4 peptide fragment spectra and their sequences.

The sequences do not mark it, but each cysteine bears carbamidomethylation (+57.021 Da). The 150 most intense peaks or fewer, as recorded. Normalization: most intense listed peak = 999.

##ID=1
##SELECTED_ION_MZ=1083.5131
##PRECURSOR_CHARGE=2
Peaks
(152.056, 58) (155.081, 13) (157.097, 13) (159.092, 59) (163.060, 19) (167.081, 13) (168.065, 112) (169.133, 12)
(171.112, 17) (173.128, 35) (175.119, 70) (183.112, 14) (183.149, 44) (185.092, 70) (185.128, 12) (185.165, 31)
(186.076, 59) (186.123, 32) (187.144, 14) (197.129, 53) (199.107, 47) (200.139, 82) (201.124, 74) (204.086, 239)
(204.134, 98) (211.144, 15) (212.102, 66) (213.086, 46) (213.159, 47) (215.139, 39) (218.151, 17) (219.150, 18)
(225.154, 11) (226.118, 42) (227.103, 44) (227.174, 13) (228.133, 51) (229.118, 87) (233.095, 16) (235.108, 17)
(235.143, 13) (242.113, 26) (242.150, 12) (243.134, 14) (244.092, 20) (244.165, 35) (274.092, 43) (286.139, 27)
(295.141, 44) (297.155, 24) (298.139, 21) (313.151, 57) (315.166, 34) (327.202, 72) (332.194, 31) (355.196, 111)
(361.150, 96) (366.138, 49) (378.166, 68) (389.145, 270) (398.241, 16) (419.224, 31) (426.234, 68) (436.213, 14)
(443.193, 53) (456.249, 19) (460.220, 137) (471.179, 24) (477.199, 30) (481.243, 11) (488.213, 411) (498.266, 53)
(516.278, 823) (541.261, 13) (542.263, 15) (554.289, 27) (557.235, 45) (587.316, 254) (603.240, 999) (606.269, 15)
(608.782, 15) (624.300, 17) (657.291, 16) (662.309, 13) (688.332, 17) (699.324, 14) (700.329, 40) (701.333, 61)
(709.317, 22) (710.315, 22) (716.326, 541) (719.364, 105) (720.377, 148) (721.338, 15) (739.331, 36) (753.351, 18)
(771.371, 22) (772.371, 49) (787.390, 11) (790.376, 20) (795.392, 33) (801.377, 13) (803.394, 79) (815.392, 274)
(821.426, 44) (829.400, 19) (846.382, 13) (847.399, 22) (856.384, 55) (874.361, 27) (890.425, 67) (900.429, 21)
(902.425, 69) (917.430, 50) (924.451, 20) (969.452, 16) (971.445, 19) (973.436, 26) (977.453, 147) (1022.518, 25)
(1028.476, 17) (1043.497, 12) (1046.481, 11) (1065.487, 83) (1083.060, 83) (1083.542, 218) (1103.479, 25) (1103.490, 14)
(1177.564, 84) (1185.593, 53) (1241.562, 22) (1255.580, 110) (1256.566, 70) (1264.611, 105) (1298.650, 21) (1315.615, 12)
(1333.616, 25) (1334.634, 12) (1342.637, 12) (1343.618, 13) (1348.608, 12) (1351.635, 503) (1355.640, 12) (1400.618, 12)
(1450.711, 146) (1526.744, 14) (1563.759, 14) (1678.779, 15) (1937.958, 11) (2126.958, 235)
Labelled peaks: [(204.134, "y2 +GK"), (332.194, "y3 +Q"), (419.224, "y4 +S"), (516.278, "y5 +P"), (587.316, "y6 +A"), (803.394, "y8 +SE"), (890.425, "y9 +S"), (977.453, "y10 +S"), (1177.564, "y12 +LS"), (1264.611, "y13 +S"), (1351.635, "y14 +S"), (1450.711, "y15 +V"), (389.145, "b3 +[Gln->pyro-Glu]-QNY"), (488.213, "b4 +V"), (603.240, "b5 +D"), (716.326, "b6 +L"), (815.392, "b7 +V"), (902.425, "b8 +S"), (186.123, "y2-H2O"), (315.166, "y3-NH3"), (498.266, "y5-H2O"), (699.324, "y7-NH3"), (1046.481, "y11-H2O"), (624.300, "y13-NH3^2"), (1333.616, "y14-H2O"), (971.445, "b9-H2O"), (361.150, "a3"), (460.220, "a4"), (688.332, "a6"), (157.097, "internal-PS-CO"), (167.081, "internal-PS-H2O"), (173.128, "internal-SL-CO"), (183.112, "internal-SL-H2O"), (185.092, "internal-PS"), (185.165, "internal-LV-CO"), (201.124, "internal-SL"), (213.159, "internal-LV"), (229.118, "internal-DL"), (295.141, "internal-PSQ-H2O"), (298.139, "internal-EAP"), (313.151, "internal-PSQ"), (378.166, "internal-YVD")]
Best match: [Gln->pyro-Glu]-QNYVDLVSSLSSSSEAPSQGK
Match confidence: very strong
Alternative assignments: nothing close
Formula: C91H144N24O37 | Calculated mass: 2165.0124 Da | Observed mass: 2165.012 Da | Residues whose order the peaks leave open: Q1-Y3, L10-S11, S14-E15, G20-K21

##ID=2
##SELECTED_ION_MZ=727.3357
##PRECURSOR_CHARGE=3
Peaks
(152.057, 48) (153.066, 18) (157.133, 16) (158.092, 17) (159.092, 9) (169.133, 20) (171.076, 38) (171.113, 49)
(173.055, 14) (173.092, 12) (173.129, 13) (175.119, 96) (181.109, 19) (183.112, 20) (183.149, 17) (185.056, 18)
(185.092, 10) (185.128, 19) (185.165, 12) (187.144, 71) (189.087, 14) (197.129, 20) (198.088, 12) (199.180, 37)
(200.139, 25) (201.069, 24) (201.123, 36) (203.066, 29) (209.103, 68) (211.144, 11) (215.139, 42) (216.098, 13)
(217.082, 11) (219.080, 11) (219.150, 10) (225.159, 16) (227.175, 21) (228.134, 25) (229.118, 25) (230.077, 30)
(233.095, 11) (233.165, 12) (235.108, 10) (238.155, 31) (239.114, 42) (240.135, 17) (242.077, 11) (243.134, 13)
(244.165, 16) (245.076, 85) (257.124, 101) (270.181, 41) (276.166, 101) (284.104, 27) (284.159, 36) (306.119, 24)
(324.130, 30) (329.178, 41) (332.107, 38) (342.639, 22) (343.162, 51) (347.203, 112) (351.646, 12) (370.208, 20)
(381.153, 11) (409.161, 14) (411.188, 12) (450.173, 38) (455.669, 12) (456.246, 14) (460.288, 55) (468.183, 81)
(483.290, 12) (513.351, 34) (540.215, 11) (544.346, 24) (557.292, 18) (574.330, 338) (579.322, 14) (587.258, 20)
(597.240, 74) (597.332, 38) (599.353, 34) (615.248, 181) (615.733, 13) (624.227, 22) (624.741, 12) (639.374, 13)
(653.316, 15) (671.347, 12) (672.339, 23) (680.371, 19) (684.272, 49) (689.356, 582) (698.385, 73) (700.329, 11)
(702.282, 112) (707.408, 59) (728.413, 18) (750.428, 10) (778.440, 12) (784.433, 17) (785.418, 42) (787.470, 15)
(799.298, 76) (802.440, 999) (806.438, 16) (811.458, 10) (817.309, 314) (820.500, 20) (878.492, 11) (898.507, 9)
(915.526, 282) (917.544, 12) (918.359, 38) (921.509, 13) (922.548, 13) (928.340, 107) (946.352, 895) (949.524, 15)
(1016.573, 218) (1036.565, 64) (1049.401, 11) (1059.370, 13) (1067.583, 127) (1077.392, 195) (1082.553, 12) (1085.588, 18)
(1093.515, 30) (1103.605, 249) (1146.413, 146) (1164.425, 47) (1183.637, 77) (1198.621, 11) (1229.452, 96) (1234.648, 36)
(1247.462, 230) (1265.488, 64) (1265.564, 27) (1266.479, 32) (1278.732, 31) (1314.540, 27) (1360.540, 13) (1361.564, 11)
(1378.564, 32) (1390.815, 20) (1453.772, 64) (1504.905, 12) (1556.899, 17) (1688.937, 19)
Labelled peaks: [(175.119, "y1 +R"), (276.166, "y2 +T"), (347.203, "y3 +A"), (460.288, "y4 +L"), (574.330, "y5 +N"), (689.356, "y6 +D"), (802.440, "y7 +L"), (915.526, "y8 +I"), (1016.573, "y9 +T"), (1103.605, "y10 +S"), (1234.648, "y11 +M"), (209.103, "b2 +HA"), (324.130, "b3 +D"), (381.153, "b4 +G"), (468.183, "b5 +S"), (615.248, "b6 +F"), (702.282, "b7 +S"), (351.646, "b7^2"), (817.309, "b8 +D"), (409.161, "b8^2"), (946.352, "b9 +E"), (1077.392, "b10 +M"), (1164.425, "b11 +S"), (1378.564, "b13 +TI"), (158.092, "y1-NH3"), (671.347, "y6-H2O"), (784.433, "y7-H2O"), (785.418, "y7-NH3"), (1085.588, "y10-H2O"), (306.119, "b3-H2O"), (450.173, "b5-H2O"), (597.240, "b6-H2O"), (684.272, "b7-H2O"), (342.639, "b7-H2O^2"), (799.298, "b8-H2O"), (928.340, "b9-H2O"), (1146.413, "b11-H2O"), (1247.462, "b12-H2O"), (1360.540, "b13-H2O"), (181.109, "a2"), (587.258, "a6"), (918.359, "a9"), (1049.401, "a10"), (157.133, "internal-LA-CO"), (171.076, "internal-ST-H2O"), (173.055, "internal-DG"), (173.092, "internal-AT"), (185.056, "internal-SD-H2O"), (185.128, "internal-LA"), (187.144, "internal-TI-CO"), (189.087, "internal-ST"), (197.129, "internal-TI-H2O"), (199.180, "internal-IL-CO"), (200.139, "internal-NL-CO"), (201.069, "internal-MS-H2O"), (201.123, "internal-LD-CO"), (203.066, "internal-SD"), (215.139, "internal-TI"), (217.082, "internal-DE-CO"), (219.080, "internal-MS"), (227.175, "internal-IL"), (228.134, "internal-NL"), (229.118, "internal-LD"), (230.077, "internal-DN"), (235.108, "internal-SF"), (245.076, "internal-DE"), (332.107, "internal-SDE"), (343.162, "internal-LDN"), (456.246, "internal-ILDN")]
Best match: HADGSFSDEMSTILDNLATR
Match confidence: very strong
Alternative assignments: nothing close
Formula: C90H142N26O35S | Calculated mass: 2178.9852 Da | Observed mass: 2178.985 Da | Residues whose order the peaks leave open: H1-A2

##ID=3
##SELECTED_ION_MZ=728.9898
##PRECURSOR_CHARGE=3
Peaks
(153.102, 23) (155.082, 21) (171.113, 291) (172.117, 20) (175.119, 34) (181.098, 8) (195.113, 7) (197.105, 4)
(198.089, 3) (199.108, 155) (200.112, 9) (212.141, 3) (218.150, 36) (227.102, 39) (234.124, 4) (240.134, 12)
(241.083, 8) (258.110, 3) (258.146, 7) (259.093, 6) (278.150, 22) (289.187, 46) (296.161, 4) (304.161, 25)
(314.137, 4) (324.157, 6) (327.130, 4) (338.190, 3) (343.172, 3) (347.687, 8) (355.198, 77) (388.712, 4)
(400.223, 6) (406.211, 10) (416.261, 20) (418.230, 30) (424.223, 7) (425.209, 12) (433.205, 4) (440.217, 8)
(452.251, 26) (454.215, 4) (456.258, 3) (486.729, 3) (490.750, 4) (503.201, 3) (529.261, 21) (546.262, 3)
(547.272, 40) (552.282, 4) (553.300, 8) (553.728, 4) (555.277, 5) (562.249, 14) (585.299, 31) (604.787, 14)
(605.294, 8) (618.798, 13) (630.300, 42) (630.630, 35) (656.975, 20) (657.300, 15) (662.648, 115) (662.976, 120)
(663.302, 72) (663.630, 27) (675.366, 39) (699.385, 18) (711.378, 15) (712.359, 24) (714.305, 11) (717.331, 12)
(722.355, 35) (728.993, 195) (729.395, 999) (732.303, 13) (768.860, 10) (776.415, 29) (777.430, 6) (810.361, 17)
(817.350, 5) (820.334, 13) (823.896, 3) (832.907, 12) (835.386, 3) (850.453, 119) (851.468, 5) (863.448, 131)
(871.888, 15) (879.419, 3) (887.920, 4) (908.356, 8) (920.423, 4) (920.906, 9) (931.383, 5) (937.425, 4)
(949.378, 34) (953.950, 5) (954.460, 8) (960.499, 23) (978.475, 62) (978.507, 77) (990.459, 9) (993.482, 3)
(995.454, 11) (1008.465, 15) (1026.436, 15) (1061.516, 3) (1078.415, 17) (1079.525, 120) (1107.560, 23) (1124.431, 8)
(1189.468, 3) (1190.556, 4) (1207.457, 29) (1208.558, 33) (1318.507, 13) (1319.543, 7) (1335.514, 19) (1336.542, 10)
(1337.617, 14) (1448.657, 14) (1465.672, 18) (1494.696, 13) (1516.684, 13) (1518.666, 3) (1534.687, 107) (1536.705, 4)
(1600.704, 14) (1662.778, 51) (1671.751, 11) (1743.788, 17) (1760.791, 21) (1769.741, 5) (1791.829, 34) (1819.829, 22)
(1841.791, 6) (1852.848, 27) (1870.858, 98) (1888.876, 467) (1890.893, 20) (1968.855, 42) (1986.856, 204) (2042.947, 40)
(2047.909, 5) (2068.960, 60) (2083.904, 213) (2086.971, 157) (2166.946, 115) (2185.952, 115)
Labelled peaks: [(175.119, "y1 +R"), (304.161, "y2 +E"), (433.205, "y3 +E"), (562.249, "y4 +E"), (820.334, "y6 +EE"), (949.378, "y7 +E"), (1078.415, "y8 +E"), (1207.457, "y9 +E"), (1335.514, "y10 +Q"), (732.303, "y11^2 +K"), (343.172, "b3 +GRE"), (456.258, "b4 +L"), (585.299, "b5 +E"), (722.355, "b6 +H"), (850.453, "b7 +K"), (978.507, "b8 +Q"), (1107.560, "b9 +E"), (618.798, "b10^2 +E"), (1494.696, "b12 +EE"), (1189.468, "y9-H2O"), (1318.507, "y10-NH3"), (197.105, "b2-NH3"), (960.499, "b8-H2O"), (728.993, "parent^3")]
Best match: GRELEHKQEEEEEEEER
Match confidence: strong
Alternative assignments: nothing close
Formula: C87H137N27O39 | Calculated mass: 2183.9567 Da | Observed mass: 2183.948 Da | Residues whose order the peaks leave open: G1-E3

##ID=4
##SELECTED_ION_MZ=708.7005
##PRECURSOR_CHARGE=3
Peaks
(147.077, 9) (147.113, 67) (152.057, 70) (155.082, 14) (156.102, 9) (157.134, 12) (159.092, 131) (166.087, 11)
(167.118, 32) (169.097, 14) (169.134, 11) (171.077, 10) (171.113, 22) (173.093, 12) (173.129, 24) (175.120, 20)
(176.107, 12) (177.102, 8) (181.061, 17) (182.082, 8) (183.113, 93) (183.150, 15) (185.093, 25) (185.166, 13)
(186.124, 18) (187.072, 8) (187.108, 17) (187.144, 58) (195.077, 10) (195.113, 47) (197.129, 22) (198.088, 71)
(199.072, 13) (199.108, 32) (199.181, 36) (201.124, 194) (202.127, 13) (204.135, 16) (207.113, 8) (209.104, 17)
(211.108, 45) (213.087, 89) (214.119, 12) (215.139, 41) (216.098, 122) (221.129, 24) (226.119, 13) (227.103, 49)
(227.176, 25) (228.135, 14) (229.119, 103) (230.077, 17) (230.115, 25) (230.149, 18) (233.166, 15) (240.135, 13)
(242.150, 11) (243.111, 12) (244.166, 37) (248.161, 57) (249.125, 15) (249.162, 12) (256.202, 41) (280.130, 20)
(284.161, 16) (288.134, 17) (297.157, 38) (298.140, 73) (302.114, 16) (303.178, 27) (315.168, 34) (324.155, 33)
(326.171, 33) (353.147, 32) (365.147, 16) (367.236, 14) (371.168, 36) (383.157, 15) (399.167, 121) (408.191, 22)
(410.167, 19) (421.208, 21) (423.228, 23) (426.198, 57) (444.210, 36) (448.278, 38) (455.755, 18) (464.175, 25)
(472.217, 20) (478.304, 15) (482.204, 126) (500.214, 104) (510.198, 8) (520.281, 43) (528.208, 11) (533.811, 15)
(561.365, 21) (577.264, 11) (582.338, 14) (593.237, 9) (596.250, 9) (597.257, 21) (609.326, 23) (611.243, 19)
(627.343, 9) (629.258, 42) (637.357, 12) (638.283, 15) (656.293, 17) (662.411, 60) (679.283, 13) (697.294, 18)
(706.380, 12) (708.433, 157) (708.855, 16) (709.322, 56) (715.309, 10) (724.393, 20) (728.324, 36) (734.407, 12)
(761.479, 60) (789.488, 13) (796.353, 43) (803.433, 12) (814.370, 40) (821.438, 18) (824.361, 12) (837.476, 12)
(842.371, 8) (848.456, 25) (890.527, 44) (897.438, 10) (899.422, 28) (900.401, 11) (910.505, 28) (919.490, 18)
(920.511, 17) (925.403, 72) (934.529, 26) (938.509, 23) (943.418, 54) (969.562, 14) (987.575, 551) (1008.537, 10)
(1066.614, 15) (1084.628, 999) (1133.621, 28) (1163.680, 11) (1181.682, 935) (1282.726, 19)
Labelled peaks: [(147.113, "y1 +K"), (248.161, "y2 +T"), (448.278, "y4 +SL"), (561.365, "y5 +L"), (662.411, "y6 +T"), (761.479, "y7 +V"), (890.527, "y8 +E"), (987.575, "y9 +P"), (1084.628, "y10 +P"), (1181.682, "y11 +P"), (1282.726, "y12 +T"), (229.119, "b2 +EV"), (444.210, "b4 +SQ"), (656.293, "b6 +PD"), (842.371, "b7 +W"), (943.418, "b8 +T"), (230.149, "y2-H2O"), (969.562, "y9-H2O"), (1066.614, "y10-H2O"), (533.811, "y10-H2O^2"), (1163.680, "y11-H2O"), (582.338, "y11-H2O^2"), (211.108, "b2-H2O"), (298.140, "b3-H2O"), (426.198, "b4-H2O"), (638.283, "b6-H2O"), (824.361, "b7-H2O"), (925.403, "b8-H2O"), (201.124, "a2"), (167.118, "internal-PP-CO"), (169.097, "internal-VS-H2O"), (171.113, "internal-TP-CO"), (185.093, "internal-PD-CO"), (187.108, "internal-VS"), (187.144, "internal-TL-CO"), (195.113, "internal-PP"), (197.129, "internal-TL-H2O"), (198.088, "internal-SQ-H2O"), (199.108, "internal-TP"), (213.087, "internal-PD"), (215.139, "internal-TL"), (216.098, "internal-SQ"), (226.119, "internal-QP"), (227.103, "internal-PE"), (288.134, "internal-WT"), (297.157, "internal-VSQ-H2O"), (302.114, "internal-DW"), (315.168, "internal-VSQ"), (324.155, "internal-PPE"), (326.171, "internal-PEV"), (399.167, "internal-PDW"), (421.208, "internal-PPPE"), (423.228, "internal-PPEV"), (500.214, "internal-PDWT"), (520.281, "internal-PPPEV"), (637.357, "internal-PPEVTL"), (159.092, "Imm-W"), (202.127, "a2 iso1"), (249.162, "y2 iso1")]
Best match: EVSQPDWTPPPEVTLSLTK
Match confidence: very strong
Alternative assignments: nothing close
Formula: C96H150N22O32 | Calculated mass: 2123.0787 Da | Observed mass: 2123.080 Da | Residues whose order the peaks leave open: E1-V2, S3-Q4, P5-D6, S16-L17

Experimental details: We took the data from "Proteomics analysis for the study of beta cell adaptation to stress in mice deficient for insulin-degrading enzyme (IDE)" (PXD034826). The biological source of the sample is Mus musculus. The study asks how deficiency of insulin-degrading enzyme (IDE) affects protein homeostasis and the unfolded protein response in pancreatic beta cells. Islets from three IDE knockout and three wild-type non-obese diabetic (NOD) mice were compared by label-free proteomics, each sample injected three times. Proteins were digested with trypsin. Analysis was carried out on timsTOF. These are deconvoluted peaks, so an ion of higher charge, the precursor included, can appear at its 1+ m/z.